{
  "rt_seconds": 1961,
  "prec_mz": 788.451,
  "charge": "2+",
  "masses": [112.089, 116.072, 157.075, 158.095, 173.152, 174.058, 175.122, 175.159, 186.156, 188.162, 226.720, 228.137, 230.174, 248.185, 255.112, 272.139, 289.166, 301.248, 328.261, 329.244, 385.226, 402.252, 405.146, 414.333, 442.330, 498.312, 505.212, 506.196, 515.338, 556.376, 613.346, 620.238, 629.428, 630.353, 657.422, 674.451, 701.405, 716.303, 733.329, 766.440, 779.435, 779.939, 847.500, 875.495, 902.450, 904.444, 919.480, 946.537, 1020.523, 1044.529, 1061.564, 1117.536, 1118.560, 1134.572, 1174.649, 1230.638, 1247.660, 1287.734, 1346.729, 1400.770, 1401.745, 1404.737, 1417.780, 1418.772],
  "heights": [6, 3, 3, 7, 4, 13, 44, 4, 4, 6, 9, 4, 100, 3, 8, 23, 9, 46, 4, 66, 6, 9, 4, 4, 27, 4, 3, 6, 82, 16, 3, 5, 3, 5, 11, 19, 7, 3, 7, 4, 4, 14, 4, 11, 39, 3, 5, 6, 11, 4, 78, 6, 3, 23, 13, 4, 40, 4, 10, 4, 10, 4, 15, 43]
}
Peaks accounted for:
y1 +R	175.122
y2 +N	289.166
y3 +I	402.252
y4 +I	515.338
y6 +AD	701.405
y7 +W[Dioxidation]	919.480
y8 +T	1020.523
y9 +N	1134.572
y10 +I	1247.660
b1 +[TMT6plex]-V	329.244
b2 +I	442.330
b3 +N	556.376
b4 +T	657.422
b5 +W[Dioxidation]	875.495
b6 +A	946.537
b7 +D	1061.564
b8 +I	1174.649
b9 +I	1287.734
y1-NH3	158.095
y2-NH3	272.139
y3-NH3	385.226
y4-NH3	498.312
y5-NH3	613.346
y7-NH3	902.450
y9-NH3	1117.536
y10-NH3	1230.638
b7-NH3	1044.529
a1	301.248
a2	414.333
a4	629.428
a5	847.500
precursor-NH3^2	779.939
int(IN)	228.137
int(W[Dioxidation]AD)	405.146
int(NTW[Dioxidation]A)	505.212
int(TW[Dioxidation]AD)	506.196
immonium R-NH3	112.089
tag ion	230.174
Match: [TMT6plex]-VINTW[Dioxidation]ADIINR
Match probability: 0.90
Alternative assignments: none
Molecular formula: C67[13C]4H115N18[15N]O21
Share of listed intensity explained: 79%
Backbone bonds with an ion: 10 of 10
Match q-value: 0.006
Source protein: Photosystem II protein D1 (psbA, P83755)
Location: 313-323
Species: Arabidopsis thaliana
Neutral mass: 1574.887 Da
Residues whose order the peaks leave open: none

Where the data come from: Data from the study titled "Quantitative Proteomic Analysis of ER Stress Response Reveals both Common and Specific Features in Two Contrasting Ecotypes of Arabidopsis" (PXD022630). Biological source: Arabidopsis thaliana. Recorded for this sample: material: whole seedlings. Protein cleavage by trypsin. Fragmentation: HCD; instrument: Q Exactive.